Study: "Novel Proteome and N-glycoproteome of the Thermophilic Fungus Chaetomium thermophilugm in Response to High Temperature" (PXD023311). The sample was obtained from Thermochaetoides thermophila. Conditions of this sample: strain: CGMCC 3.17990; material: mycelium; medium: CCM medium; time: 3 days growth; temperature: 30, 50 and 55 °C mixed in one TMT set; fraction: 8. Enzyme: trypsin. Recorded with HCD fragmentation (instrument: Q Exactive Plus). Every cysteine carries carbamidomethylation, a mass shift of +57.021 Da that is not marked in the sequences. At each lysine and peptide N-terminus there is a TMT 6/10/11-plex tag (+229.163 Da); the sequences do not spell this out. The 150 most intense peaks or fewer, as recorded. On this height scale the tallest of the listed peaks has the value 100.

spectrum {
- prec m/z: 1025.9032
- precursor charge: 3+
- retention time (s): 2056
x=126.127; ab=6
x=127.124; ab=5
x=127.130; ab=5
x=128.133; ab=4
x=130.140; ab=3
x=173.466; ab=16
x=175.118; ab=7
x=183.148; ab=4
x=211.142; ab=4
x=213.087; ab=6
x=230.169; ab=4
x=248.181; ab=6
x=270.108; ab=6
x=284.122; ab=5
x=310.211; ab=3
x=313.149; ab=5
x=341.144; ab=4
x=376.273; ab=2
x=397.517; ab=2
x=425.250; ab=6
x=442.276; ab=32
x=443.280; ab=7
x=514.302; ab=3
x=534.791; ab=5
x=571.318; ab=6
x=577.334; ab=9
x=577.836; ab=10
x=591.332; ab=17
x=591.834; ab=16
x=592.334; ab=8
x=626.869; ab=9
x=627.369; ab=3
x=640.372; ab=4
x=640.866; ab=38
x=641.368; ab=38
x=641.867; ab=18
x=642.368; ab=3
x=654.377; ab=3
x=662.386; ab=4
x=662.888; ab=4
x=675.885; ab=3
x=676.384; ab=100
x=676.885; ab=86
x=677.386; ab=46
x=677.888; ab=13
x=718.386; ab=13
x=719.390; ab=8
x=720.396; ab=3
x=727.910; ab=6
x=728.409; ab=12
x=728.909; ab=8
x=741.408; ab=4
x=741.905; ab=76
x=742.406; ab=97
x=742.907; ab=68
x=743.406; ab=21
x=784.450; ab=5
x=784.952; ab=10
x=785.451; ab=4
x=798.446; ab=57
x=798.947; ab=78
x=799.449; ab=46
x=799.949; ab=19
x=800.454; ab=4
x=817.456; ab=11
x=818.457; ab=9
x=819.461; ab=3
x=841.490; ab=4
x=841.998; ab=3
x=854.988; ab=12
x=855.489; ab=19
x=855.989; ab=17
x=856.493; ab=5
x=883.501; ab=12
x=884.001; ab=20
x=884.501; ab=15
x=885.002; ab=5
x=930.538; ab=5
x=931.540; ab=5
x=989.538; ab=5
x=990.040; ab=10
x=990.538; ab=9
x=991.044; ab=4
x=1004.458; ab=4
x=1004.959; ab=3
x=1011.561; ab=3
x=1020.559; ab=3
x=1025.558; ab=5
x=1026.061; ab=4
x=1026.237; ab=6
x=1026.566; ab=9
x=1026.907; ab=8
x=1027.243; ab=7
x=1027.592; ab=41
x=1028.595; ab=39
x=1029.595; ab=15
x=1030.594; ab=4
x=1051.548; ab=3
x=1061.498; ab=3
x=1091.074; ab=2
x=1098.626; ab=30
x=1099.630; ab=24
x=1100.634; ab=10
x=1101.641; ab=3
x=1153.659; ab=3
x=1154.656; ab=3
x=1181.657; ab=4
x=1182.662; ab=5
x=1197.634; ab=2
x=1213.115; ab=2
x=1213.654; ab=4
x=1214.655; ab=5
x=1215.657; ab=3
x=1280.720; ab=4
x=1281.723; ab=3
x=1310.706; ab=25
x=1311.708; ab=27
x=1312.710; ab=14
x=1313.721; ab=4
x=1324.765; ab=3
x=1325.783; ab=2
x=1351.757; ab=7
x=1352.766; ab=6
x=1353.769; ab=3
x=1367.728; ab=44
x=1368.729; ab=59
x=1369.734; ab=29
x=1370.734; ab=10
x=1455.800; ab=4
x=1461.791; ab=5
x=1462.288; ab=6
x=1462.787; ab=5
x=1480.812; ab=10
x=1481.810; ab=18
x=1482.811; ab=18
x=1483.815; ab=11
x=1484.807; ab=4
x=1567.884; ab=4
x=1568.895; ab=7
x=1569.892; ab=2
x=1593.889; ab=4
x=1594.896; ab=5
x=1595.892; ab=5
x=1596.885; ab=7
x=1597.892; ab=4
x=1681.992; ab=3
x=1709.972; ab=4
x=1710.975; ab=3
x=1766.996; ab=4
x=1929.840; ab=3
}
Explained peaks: 175.118 y1 +R | 442.276 y4 +PGL | 571.318 y5 +E | 718.386 y6 +F | 817.456 y7 +V | 930.538 y8 +I | 1027.592 y9 +P | 514.302 y9++ | 1098.626 y10 +A | 1213.654 y11 +D | 1310.706 y12 +P | 1367.728 y13 +G | 1480.812 y14 +I | 1593.889 y15 +L | 534.791 b10++ | 1181.657 b11 +I | 591.332 b11++ | 1280.720 b12 +V | 640.866 b12++ | 1351.757 b13 +A | 676.384 b13++ | 1482.811 b14 +M | 741.905 b14++ | 798.446 b15++ +L | 854.988 b16++ +I | 989.538 b19++ +GPD | 425.250 y4-NH3 | 1051.548 b10-NH3 | 1153.659 a11 | 183.148 int. PI-CO | 211.142 int. PI | 213.087 int. PD | 270.108 int. GPD | 284.122 int. PDA | 310.211 int. PIV | 313.149 int. PTGG | 341.144 int. GPDA | 230.169 whole tag | 126.127 reporter ion | 127.124 reporter ion | 127.130 reporter ion | 128.133 reporter ion | 130.140 reporter ion | 443.280 y4 iso1 | 591.834 b11++ iso1 | 592.334 b11++ iso2 | 641.368 b12++ iso1 | 641.867 b12++ iso2 | 642.368 b12++ iso3 | 676.885 b13++ iso1 | 677.386 b13++ iso2 | 677.888 b13++ iso3 | 719.390 y6 iso1 | 720.396 y6 iso2 | 742.406 b14++ iso1 | 742.907 b14++ iso2 | 743.406 b14++ iso3 | 798.947 b15++ iso1 | 799.449 b15++ iso2 | 799.949 b15++ iso3 | 818.457 y7 iso1 | 819.461 y7 iso2 | 855.489 b16++ iso1 | 855.989 b16++ iso2 | 856.493 b16++ iso3 | 931.540 y8 iso1 | 990.040 b19++ iso1 | 990.538 b19++ iso2 | 991.044 b19++ iso3 | 1028.595 y9 iso1 | 1029.595 y9 iso2 | 1030.594 y9 iso3 | 1099.630 y10 iso1 | 1100.634 y10 iso2 | 1101.641 y10 iso3 | 1154.656 a11 iso1 | 1182.662 b11 iso1 | 1214.655 y11 iso1 | 1215.657 y11 iso2 | 1281.723 b12 iso1 | 1311.708 y12 iso1 | 1312.710 y12 iso2 | 1313.721 y12 iso3 | 1352.766 b13 iso1 | 1353.769 b13 iso2 | 1368.729 y13 iso1 | 1369.734 y13 iso2 | 1370.734 y13 iso3 | 1483.815 b14 iso1 | 1484.807 b14 iso2 | 1594.896 y15 iso1 | 1595.892 y15 iso2 | 1596.885 y15 iso3
Candidates:
  GNARPTGGAGIVAMLIGPDAPIVFEPGLR (secure)
Calculated mass: 3074.6902 Da | Precursor mass error: -0.8 ppm | Intensity explained: 83% | Bond coverage: 17 of 28 | From protein: Hydroxymethylglutaryl-CoA synthase (CTHT_0043740, G0S8X1) | Residues: 180-208 | Species: Chaetomium thermophilum